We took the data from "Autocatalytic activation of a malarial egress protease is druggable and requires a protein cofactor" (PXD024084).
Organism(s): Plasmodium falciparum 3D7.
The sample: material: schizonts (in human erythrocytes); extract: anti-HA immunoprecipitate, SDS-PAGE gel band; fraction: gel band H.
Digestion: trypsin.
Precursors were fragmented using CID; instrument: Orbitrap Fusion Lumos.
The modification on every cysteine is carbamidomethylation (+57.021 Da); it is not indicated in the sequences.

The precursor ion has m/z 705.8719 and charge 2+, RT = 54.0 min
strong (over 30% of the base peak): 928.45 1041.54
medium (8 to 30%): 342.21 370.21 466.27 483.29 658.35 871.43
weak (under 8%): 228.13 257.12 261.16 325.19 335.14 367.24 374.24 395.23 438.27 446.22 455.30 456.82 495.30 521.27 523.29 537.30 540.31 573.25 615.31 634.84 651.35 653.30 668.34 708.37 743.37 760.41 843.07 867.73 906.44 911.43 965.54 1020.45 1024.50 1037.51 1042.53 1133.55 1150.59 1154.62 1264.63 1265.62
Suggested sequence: AANIIGYGNYINK
Conf.: almost certain
Chemical formula: C64H99N17O19; Theoretical neutral mass: 1409.7303 Da; Peptide ends: one end was not made by the enzyme
Identified fragments: 261.16 is y(2), 374.24 is y(3), 537.30 is y(4), 651.35 is y(5), 708.37 is y(6), 871.43 is y(7), 928.45 is y(8), 1041.54 is y(9), 521.27 is y(9)^2, 1154.62 is y(10), 634.84 is y(11)^2, 257.12 is b(3), 370.21 is b(4), 483.29 is b(5), 540.31 is b(6), 1037.51 is b(10), 1150.59 is b(11), 1264.63 is b(12), 911.43 is y(8)-NH3, 466.27 is b(5)-NH3, 523.29 is b(6)-NH3, 743.37 is b(8)-NH3, 1133.55 is b(11)-NH3, 342.21 is a(4), 455.30 is a(5), 228.13 is NI internal, 335.14 is YGN internal